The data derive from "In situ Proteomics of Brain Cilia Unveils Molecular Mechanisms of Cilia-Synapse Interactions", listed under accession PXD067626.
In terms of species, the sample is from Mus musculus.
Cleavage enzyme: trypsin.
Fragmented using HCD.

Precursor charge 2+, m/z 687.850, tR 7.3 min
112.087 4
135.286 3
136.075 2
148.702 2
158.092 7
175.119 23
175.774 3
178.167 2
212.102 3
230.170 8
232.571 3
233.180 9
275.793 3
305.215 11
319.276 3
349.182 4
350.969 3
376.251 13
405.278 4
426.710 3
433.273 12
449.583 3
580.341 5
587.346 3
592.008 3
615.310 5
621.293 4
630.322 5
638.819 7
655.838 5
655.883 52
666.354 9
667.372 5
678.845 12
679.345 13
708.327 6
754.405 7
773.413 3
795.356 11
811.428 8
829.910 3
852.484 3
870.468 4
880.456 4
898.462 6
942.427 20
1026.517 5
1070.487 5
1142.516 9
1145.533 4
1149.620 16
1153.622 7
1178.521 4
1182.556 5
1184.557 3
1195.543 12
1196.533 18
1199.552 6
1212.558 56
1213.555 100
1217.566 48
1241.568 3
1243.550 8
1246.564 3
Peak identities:
175.119,y1
349.182,y3
621.293,y6
708.327,y7
795.356,y8
942.427,y9
433.273,b1
580.341,b2
667.372,b3
754.405,b4
811.428,b5
898.462,b6
1026.517,b7
158.092,y1-NH3
880.456,b6-H2O
405.278,a1
870.468,a6
678.845,precursor-H2O²⁺
112.087,R-NH3 immonium
305.215,intact tag
679.345,precursor-H2O²⁺ isotope
Candidate: [+304.2071]-QFSSGSQSSR (99%)
Modifications: a TMTpro tag on the N-terminus
Calculated monoisotopic mass: 1373.6860 Da
Bonds covered: 8 of 9
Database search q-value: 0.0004
Precursor neutral mass: 1373.685 Da